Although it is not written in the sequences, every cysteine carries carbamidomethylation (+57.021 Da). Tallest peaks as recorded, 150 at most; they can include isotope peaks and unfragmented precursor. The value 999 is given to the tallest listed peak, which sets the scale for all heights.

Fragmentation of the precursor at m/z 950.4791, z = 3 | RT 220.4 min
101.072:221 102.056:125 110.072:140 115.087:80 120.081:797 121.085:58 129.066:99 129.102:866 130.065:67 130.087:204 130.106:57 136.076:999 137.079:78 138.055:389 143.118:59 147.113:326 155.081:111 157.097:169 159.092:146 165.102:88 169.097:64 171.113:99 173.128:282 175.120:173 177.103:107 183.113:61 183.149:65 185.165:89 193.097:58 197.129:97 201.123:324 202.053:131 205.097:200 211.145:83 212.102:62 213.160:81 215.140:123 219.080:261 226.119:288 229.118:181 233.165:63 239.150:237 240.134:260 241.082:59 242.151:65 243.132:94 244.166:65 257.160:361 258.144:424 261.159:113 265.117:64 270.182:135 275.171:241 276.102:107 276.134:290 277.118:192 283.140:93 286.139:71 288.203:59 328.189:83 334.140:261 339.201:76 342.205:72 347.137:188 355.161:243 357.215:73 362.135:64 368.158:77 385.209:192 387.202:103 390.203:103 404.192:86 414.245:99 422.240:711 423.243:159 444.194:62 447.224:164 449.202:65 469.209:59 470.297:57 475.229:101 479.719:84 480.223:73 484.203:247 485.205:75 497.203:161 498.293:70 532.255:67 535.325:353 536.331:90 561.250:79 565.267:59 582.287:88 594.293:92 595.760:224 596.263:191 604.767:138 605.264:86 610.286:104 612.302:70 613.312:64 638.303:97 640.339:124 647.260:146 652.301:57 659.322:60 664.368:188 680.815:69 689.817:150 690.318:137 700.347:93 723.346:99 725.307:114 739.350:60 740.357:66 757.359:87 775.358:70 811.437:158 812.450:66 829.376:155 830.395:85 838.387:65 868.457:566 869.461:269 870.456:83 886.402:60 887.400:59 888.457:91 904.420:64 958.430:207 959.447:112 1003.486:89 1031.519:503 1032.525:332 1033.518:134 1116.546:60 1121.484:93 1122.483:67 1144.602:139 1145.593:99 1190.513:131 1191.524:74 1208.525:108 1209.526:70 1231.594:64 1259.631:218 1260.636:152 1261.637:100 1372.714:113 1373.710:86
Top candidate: AM[+15.9949]QKPQEEYSIGVLDIYGFEIFQK
Reliability: 99%
Theoretical neutral mass: 2848.3993 Da; Precursor error: +5.7 ppm; Matched intensity: 74%; Bonds covered: 19 of 23; Protein: Unconventional myosin-If (MYO1F, O00160); Position in protein: 372-395; Observed mass: 2848.415 Da
Peak identities: 101.072 immonium Q, 102.056 immonium E, 120.081 immonium F, 121.085 immonium F M+1, 129.102 y1-H2O, 130.087 y1-NH3, 130.106 y1-H2O M+1, 136.076 immonium Y, 137.079 immonium Y M+1, 143.118 int IG-CO, 147.113 y1, 155.081 b2-CH4SO, 157.097 int GV, 171.113 int IG, 173.128 int SI-CO, 177.103 int GF-CO, 183.113 int SI-H2O, 185.165 int VL-CO, 201.123 int SI, 205.097 int GF, 213.160 int VL, 215.140 int EI-CO, 219.080 b2, 226.119 int PQ, 229.118 b4-H2O++, 233.165 int IF-CO, 243.132 int EI, 257.160 y2-H2O, 258.144 y2-NH3, 261.159 int IF, 270.182 int IGV, 275.171 y2, 276.102 int M[+15.9949]Q, 276.134 int FQ, 277.118 int FE, 283.140 b3-CH4SO, 328.189 int VLD, 334.140 int GFE, 342.205 int LDI, 347.137 b3, 355.161 int PQE, 357.215 int SIGV, 368.158 int YGF, 385.209 int GVLD, 390.203 int FEI, 422.240 y3, 423.243 y3 M+1, 447.224 int GFEI, 449.202 int DIYG, 475.229 b4, 479.719 b8++, 480.223 b8++ M+1, 484.203 int PQEE, 485.205 int PQEE M+1, 497.203 int YGFE, 535.325 y4, 536.331 y4 M+1, 561.250 b9++, 595.760 b10-H2O++, 596.263 b10-H2O++ M+1, 604.767 b10++, 605.264 b10++ M+1, 652.301 b11-H2O++, 664.368 y5, 680.815 b12-H2O++, 689.817 b12++, 690.318 b12++ M+1, 700.347 b6, 739.350 b13++, 811.437 y6, 868.457 y7, 869.461 y7 M+1, 958.430 b8, 1031.519 y8, 1032.525 y8 M+1, 1121.484 b9, 1122.483 b9 M+1, 1144.602 y9, 1190.513 b10-H2O, 1191.524 b10-H2O M+1, 1208.525 b10, 1209.526 b10 M+1, 1259.631 y10, 1260.636 y10 M+1, 1261.637 y10 M+2, 1372.714 y11, 1373.710 y11 M+1

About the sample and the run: Taxonomy: Homo sapiens. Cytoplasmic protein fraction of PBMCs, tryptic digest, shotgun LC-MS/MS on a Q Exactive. Experimental condition: material: peripheral blood mononuclear cells; treatment: inflammatory stimulation plus dexamethasone; extract: cytoplasmic proteins. The protease used was trypsin. The spectra were recorded with HCD fragmentation.